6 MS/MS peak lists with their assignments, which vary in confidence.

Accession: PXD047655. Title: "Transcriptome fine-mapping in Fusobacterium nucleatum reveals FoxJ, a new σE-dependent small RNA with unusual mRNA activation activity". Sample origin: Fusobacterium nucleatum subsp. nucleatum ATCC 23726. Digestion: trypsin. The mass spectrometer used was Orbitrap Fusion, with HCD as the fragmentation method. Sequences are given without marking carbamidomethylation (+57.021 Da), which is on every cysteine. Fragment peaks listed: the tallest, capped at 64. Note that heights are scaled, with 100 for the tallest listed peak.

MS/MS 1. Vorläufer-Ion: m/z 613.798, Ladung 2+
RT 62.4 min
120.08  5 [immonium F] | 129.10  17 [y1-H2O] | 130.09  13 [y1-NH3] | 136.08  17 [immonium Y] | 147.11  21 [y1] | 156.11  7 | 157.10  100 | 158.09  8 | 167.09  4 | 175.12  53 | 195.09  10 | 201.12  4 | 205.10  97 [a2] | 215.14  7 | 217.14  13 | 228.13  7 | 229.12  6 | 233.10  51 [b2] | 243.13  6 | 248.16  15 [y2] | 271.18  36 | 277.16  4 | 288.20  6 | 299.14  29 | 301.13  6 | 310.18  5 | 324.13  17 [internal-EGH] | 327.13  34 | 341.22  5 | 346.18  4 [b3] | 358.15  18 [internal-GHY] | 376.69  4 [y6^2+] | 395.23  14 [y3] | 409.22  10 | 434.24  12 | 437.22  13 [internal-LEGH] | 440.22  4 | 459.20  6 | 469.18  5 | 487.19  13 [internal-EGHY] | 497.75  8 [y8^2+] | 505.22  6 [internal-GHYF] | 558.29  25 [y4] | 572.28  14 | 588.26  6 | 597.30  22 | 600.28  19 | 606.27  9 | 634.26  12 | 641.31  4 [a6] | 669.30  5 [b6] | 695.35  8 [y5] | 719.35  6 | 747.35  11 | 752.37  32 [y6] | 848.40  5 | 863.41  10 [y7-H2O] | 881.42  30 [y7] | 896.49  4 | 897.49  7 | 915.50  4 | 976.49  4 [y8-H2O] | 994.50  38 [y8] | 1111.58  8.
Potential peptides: {"TMLEGHYFTK": "very strong, 99%"}

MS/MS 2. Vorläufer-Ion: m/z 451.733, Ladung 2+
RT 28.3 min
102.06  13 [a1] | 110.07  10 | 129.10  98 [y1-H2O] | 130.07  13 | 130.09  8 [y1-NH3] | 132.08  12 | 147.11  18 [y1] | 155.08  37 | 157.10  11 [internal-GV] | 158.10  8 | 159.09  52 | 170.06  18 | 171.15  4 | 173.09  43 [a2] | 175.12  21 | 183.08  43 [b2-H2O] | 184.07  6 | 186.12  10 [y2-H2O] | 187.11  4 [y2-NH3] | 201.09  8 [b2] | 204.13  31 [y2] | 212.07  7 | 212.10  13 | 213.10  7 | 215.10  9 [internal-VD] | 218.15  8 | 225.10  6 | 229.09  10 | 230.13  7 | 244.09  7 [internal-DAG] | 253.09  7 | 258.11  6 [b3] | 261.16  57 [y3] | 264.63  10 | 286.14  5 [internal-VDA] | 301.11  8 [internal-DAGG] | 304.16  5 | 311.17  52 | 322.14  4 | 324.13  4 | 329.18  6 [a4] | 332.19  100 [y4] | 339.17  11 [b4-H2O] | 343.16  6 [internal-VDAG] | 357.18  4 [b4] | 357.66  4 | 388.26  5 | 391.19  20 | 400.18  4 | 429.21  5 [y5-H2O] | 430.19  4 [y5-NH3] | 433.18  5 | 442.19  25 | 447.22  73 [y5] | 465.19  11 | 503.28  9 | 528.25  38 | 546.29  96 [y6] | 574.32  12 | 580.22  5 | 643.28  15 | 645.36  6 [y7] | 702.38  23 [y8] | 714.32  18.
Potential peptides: {"EAGVVDAGGK": "very strong, 99%"}

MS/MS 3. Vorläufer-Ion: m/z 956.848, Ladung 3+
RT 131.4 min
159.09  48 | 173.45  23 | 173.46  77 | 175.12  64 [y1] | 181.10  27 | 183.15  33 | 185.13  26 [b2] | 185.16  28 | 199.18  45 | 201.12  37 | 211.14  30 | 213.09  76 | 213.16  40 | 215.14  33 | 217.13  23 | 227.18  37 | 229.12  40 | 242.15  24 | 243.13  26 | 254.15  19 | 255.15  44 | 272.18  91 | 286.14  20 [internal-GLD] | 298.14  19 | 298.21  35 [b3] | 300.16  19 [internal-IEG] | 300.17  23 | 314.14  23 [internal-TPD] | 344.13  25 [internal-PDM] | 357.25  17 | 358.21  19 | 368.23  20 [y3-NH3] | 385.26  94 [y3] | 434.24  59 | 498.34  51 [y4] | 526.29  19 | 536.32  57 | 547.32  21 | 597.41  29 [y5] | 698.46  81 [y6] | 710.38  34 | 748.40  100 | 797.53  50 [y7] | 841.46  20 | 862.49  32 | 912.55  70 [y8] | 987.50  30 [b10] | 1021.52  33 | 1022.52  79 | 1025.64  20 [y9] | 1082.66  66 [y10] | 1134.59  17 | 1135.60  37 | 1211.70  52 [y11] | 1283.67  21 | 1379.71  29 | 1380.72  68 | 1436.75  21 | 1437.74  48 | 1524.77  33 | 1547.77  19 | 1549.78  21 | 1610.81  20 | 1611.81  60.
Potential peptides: {"IAILTDSASDLTPDMIEGLDVTVIPIR": "weak, 50%", "IAILTDSASDITPDMIEGLDVTVIPIR": "weak, 50%"}
The I/L forms fit the peaks equally well.

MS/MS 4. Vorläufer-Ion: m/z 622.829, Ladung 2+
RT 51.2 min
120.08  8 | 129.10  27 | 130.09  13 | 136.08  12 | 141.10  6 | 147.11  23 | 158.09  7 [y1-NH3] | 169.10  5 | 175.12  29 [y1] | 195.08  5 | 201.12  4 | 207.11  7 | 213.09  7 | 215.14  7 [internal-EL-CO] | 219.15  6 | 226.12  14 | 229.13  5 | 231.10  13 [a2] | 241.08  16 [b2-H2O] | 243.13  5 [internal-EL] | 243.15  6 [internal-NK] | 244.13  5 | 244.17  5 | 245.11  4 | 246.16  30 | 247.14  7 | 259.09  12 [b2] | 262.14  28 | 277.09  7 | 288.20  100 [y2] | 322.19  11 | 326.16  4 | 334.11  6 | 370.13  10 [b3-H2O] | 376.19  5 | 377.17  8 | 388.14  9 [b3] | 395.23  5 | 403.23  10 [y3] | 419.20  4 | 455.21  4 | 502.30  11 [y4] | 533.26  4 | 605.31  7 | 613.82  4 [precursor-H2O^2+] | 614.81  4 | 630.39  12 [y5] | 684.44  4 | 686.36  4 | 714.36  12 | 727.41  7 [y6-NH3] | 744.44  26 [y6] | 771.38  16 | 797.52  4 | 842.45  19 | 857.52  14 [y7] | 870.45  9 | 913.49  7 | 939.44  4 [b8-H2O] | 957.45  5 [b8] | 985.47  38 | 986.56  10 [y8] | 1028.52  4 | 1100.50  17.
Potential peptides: {"EEELNKVDIR": "very strong, 99%"}
Likely interfering peptide: WREIEGVDDK (2+), giving y1 147.11, y2 262.14, y3 377.17, y5 533.26, b5 714.36, b6 771.38, b7 870.45, b8 985.47, b9 1100.50

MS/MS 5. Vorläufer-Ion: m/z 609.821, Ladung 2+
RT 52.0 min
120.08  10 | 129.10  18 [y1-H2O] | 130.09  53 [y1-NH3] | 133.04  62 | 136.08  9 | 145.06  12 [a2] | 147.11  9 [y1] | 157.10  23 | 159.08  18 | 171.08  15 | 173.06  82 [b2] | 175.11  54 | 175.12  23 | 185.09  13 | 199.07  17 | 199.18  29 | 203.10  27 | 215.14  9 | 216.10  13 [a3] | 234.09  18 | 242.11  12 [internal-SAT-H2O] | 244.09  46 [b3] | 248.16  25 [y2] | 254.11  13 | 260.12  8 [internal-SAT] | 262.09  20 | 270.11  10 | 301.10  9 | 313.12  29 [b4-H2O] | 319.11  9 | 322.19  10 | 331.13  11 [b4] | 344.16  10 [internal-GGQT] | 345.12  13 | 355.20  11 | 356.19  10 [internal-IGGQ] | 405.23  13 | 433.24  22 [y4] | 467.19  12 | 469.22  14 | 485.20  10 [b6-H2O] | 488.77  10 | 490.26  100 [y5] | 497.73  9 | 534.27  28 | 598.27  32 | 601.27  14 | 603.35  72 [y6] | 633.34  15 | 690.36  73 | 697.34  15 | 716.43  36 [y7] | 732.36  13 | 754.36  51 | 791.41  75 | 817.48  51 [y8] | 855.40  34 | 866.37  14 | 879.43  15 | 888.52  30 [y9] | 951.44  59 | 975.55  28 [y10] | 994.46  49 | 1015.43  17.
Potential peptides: {"DGASATLIGGQTK": "very strong, 99%"}
Likely interfering peptide: TTCTGVEM(ox)FR (2+), giving y1 175.12, b2 203.10, y2 322.19, y3 469.22, y4 598.27, y5 697.34, y6 754.36, y7 855.40, y8 1015.43

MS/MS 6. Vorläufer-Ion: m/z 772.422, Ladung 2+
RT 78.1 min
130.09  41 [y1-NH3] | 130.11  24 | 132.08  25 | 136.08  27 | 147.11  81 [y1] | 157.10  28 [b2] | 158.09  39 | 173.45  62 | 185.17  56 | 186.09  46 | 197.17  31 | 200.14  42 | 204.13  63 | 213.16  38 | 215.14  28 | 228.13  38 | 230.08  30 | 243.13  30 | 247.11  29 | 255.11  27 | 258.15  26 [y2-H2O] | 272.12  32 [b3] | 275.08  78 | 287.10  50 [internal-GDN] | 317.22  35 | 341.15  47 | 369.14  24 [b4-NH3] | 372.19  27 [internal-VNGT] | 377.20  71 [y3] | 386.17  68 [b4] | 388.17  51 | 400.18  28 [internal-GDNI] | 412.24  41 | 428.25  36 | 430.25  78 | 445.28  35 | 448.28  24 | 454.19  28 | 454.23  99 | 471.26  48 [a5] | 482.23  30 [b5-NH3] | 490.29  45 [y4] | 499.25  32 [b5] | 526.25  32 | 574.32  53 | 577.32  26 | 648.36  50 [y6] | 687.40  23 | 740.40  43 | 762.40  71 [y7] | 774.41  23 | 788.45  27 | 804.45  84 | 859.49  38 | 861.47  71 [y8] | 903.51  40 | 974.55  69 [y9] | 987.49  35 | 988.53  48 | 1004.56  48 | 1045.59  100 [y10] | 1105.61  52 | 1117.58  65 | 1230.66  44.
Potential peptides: {"VGDNIALVNGTLTEK": "very strong, 99%"}